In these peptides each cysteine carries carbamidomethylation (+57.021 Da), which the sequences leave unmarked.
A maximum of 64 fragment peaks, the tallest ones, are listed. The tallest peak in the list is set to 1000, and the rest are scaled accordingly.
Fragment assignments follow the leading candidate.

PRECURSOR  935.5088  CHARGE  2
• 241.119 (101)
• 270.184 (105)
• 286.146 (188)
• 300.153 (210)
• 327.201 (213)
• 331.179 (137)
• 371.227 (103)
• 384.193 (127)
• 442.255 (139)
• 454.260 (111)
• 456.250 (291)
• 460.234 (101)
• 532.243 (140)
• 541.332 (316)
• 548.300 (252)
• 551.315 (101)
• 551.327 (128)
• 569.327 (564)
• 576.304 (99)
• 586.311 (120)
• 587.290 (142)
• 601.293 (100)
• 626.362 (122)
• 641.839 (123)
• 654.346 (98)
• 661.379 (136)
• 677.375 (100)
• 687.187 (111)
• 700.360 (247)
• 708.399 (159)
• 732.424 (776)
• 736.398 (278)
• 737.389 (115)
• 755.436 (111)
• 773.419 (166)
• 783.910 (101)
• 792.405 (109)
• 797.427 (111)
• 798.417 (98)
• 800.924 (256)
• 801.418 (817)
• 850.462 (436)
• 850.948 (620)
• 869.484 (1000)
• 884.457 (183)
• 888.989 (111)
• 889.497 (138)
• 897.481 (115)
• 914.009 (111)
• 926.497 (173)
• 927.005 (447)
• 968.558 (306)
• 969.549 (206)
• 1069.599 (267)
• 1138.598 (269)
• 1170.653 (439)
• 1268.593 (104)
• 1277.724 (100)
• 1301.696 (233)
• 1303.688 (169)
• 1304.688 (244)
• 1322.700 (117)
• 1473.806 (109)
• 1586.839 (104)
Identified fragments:
b(3) 270.184
internal EGL 300.153
b(5) 456.250
a(6) 541.332
y(5) 548.300
b(6)-18 551.315
b(6) 569.327
y(6) 661.379
b(7) 700.360
y(7) 732.424
y(14)^2 736.398
a(8) 773.419
y(15)-17^2 792.405
b(16)^2 798.417
y(15)^2 800.924
b(8) 801.418
y(16)^2 850.462
y(8) 869.484
b(9)-18 884.457
prec-18^2 926.497
prec-17^2 927.005
y(9) 968.558
y(10) 1069.599
b(11) 1138.598
y(11) 1170.653
y(12) 1301.696
b(13)-18 1304.688
b(13) 1322.700
Top candidate: GIVEGLMTTVHAITATQK 99%
PTMs: none
Elemental formula: C81H140N22O26S
Theoretical neutral mass: 1869.0030 Da
Error: +0.0 ppm
Intensity explained: 64%
Protein match: Glyceraldehyde-3-phosphate dehydrogenase (GAPDH, P04406)
Observed mass: 1869.003 Da
Peptide ends: one end was not made by the enzyme
Order not fixed by the main ion series: G1-I2, T14-T16, Q17-K18

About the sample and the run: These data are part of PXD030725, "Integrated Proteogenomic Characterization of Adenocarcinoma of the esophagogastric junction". This one is from Homo sapiens. Sample conditions: material: esophagogastric junction tissue. Proteins were cut into peptides with trypsin. Measurements were performed with autoflex as the instrument.